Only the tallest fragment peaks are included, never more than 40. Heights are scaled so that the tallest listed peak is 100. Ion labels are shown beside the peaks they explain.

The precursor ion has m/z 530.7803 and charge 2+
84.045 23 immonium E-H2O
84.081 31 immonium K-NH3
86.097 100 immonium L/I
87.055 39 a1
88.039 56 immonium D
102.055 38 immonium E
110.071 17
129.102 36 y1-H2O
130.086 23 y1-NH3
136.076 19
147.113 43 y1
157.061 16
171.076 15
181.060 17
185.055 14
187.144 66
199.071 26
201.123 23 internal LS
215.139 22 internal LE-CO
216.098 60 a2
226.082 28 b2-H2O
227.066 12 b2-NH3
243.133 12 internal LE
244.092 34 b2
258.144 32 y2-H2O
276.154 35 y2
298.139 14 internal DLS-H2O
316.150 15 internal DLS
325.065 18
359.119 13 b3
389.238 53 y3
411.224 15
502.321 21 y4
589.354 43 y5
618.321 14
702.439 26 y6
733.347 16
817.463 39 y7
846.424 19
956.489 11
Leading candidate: NEDLSILEK (confidence 99%)
Modified residues: none; Monoisotopic mass: 1059.5448 Da; Matched intensity: 75%; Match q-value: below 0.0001; Residues the ladder does not order: N1-E2

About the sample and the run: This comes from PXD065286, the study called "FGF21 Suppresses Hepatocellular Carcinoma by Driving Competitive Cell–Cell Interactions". Species sampled: Canis lupus familiaris. The study asks how oncogenic hepatocytes trigger cell competition through FGF21, and whether S-nitrosylation of ASK1 drives this. This proteomics run maps S-nitrosylated cysteines on FLAG-tagged canine ASK1 from MDCK cells after tetracycline-induced Scrib knockdown. Sample details: strain: MDCK; material: cells; genotype: FLAG-tagged ASK1 stable expression with tetracycline-inducible Scrib shRNA; extract: biotin switch, anti-FLAG immunoprecipitation of ASK1, trypsin digest. Proteins were subjected to digestion with trypsin. The experiment used Q Exactive as its mass spectrometer.